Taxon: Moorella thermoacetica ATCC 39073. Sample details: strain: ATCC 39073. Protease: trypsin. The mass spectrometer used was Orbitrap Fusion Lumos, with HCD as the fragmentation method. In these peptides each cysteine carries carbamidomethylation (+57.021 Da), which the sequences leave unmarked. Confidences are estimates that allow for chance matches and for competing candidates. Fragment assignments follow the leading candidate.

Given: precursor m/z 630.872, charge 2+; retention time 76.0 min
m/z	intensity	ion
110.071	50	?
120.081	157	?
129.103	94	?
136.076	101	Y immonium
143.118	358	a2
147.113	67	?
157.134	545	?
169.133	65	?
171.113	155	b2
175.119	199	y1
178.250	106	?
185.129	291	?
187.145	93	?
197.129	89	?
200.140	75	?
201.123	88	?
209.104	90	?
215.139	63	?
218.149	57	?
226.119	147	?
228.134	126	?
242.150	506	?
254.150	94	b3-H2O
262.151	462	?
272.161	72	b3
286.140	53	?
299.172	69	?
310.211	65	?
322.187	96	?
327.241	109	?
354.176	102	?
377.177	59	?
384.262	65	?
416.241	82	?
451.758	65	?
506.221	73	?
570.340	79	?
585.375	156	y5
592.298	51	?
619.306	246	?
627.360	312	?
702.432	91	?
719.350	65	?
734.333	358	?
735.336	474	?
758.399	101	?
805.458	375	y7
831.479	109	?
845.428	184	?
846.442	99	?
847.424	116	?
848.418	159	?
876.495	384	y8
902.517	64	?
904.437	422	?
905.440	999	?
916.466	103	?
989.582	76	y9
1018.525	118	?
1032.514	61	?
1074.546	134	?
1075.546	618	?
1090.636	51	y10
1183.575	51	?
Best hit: GITLAGYPTLVR
Est. probability: 99%
Mods: none; Molecular formula: C58H97N15O16; Monoisotopic mass: 1259.7238 Da; Cleavages seen: 6 of 11; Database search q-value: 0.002; Specificity: one end was not made by the enzyme